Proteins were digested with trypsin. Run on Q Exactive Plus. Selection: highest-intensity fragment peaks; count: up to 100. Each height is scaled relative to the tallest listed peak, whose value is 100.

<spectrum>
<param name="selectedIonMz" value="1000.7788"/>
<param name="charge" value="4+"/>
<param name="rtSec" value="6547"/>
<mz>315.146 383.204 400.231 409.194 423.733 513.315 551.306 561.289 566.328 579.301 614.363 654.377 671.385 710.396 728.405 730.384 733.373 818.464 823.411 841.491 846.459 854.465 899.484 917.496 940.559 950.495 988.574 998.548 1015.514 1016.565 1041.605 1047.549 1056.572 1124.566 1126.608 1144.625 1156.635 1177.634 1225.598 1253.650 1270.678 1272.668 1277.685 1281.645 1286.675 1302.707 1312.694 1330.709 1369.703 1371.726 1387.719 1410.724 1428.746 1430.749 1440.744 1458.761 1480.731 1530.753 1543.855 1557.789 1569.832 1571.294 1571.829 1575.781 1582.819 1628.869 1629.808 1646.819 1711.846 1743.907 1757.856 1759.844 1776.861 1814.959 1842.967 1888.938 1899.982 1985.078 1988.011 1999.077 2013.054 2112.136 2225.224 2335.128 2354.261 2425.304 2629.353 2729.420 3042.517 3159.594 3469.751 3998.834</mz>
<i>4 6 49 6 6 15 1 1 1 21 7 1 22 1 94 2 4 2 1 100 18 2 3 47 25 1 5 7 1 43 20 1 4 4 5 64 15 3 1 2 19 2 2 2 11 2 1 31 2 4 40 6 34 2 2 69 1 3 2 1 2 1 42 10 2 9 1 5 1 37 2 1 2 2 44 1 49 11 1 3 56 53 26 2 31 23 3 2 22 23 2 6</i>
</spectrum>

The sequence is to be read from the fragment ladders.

Precursor m/z 1000.7788 at 4+ works out to 3999.086 Da neutral mass.

From a start of water plus a proton (19.018), the y ions read from the C-terminal end:
y(n) 400.231: +381.213 = unidentified residues
y(n) 513.315: +113.084 = L/I
y(n) 614.363: +101.048 = T
y(n) 671.385: +57.022 = G
y(n) 728.405: +57.020 = G
y(n) 841.491: +113.086 = L/I
y(n) 940.559: +99.068 = V
y(n) 1041.605: +101.046 = T
y(n) 1156.635: +115.030 = D
y(n) 1270.678: +114.043 = N
y(n) 1371.726: +101.048 = T
y(n) 1428.746: +57.020 = G
y(n) 1575.781: +147.035 = M(+15.99)
y(n) 1646.819: +71.038 = A
y(n) 1888.938: +242.119 = a gap that fits E + L/I, or K + N, or N + Q (order open)
y(n) 1988.011: +99.073 = V
From: last y ion; to: whole peptide (MH+); difference: 2012.08 = unidentified residues

The b series goes from the N-terminus, and its starting value is a proton (1.007):
b(n) 409.194: +408.187 = unidentified residues
b(n) 579.301: +170.107 = a gap that fits A + V, or G + L/I (order open)
b(n) 733.373: +154.072 = a gap that fits G + P (order open)
b(n) 846.459: +113.086 = L/I
b(n) 917.496: +71.037 = A
b(n) 1016.565: +99.069 = V
b(n) 1144.625: +128.060 = Q
b(n) 1330.709: +186.084 = W
b(n) 1387.719: +57.010 = G
b(n) 1458.761: +71.042 = A
b(n) 1628.869: +170.108 = a gap that fits A + V, or G + L/I (order open)
b(n) 1743.907: +115.038 = D
b(n) 1842.967: +99.060 = V
b(n) 1899.982: +57.015 = G
b(n) 2013.054: +113.072 = L/I
b(n) 2112.136: +99.082 = V
b(n) 2225.224: +113.088 = L/I
b(n) 2354.261: +129.037 = E
b(n) 2425.304: +71.043 = A
b(n) 2629.353: +204.049 = a gap that fits G + M(+15.99) (order open)
b(n) 3159.594: +530.241 = unidentified residues

From these steps alone: [408.187 Da][170.107 Da][154.072 Da]LAVQWGA[170.108 Da]DVGLVLEAM[Oxidation]GTNDTVLGGTL[381.213 Da]. L = Leu or Ile.

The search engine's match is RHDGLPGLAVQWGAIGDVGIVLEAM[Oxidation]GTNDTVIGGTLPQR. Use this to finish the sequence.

408.187 Da is RHD, whose residues add up to 408.187.
170.107 Da is GL, whose residues add up to 170.106.
154.072 Da is PG, whose residues add up to 154.074.
170.108 Da is IG, whose residues add up to 170.106.
381.213 Da is PQR, whose residues add up to 381.212.
The peptide's calculated mass is 3999.064 Da.

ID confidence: secure
Peak annotations:
315.146,internal QW
383.204,y3-NH3
400.231,y3
409.194,b3
423.733,b8^2
513.315,y4
551.306,a5
561.289,b5-H2O
566.328,internal PGLAVQ
579.301,b5
614.363,y5
671.385,y6
710.396,y7-H2O
728.405,y7
733.373,b7
818.464,a8
841.491,y8
846.459,b8
899.484,b9-H2O
917.496,b9
940.559,y9
950.495,b19^2
988.574,a10
998.548,b10-H2O
1016.565,b10
1041.605,y10
1056.572,b21^2
1126.608,b11-H2O
1144.625,b11
1156.635,y11
1177.634,b23^2
1253.650,y12-NH3
1270.678,y12
1286.675,b25^2
1302.707,a12
1312.694,b12-H2O
1330.709,b12
1369.703,b13-H2O
1371.726,y13
1387.719,b13
1410.724,y14-H2O
1428.746,y14
1440.744,b14-H2O
1458.761,b14
1530.753,b30^2
1571.294,b31-H2O^2
1575.781,y15
1582.819,y16-CH4SO
1628.869,b16
1646.819,y16
1743.907,b17
1757.856,y17-H2O
1814.959,a18
1842.967,b18
1888.938,y18
1899.982,b19
1985.078,a20
1988.011,y19
2013.054,b20
2112.136,b21
2225.224,b22
2354.261,b23
2425.304,b24
2629.353,b26
3042.517,b30-H2O
3159.594,b31
3469.751,b35-H2O